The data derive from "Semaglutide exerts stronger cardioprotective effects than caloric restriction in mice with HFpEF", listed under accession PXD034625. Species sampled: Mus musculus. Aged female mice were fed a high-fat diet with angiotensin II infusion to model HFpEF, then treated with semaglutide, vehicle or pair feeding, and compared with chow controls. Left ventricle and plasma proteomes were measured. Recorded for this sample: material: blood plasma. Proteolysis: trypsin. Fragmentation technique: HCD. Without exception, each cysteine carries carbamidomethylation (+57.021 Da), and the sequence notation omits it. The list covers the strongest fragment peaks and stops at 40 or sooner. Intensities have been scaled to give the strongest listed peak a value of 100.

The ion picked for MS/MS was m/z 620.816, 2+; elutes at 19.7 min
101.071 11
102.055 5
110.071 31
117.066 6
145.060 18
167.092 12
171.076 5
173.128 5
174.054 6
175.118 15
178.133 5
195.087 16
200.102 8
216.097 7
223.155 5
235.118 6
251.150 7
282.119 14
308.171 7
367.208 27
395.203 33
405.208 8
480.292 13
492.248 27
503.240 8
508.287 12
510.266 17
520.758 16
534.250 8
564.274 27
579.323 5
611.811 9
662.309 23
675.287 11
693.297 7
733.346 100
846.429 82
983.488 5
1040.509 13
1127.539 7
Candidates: {"LSGHLAQETER": 0.99}
PTMs: none
Chemical formula: C51H85N17O19
Theoretical neutral mass: 1239.6208 Da
Matched intensity: 89%
Bonds covered: 9 of 10
Peptide ends: one end was not made by the enzyme
Residues the ladder does not order: T9-E10
Fragment ions: imm(Q) 101.071, imm(E) 102.055, imm(H) 110.071, int SG-CO 117.066, int SG 145.060, int GH-CO 167.092, a_2 173.128, y_1 175.118, int GH 195.087, int AQ 200.102, int HL-CO 223.155, int HL 251.150, int SGH 282.119, int GHL 308.171, a_4 367.208, b_4 395.203, y_3 405.208, a_5 480.292, y_8++ 492.248, b_5 508.287, y_9++ 520.758, y_4 534.250, y_10++ 564.274, b_6 579.323, parent-H2O++ 611.811, y_5 662.309, y_6 733.346, y_7 846.429, y_8 983.488, y_9 1040.509, y_10 1127.539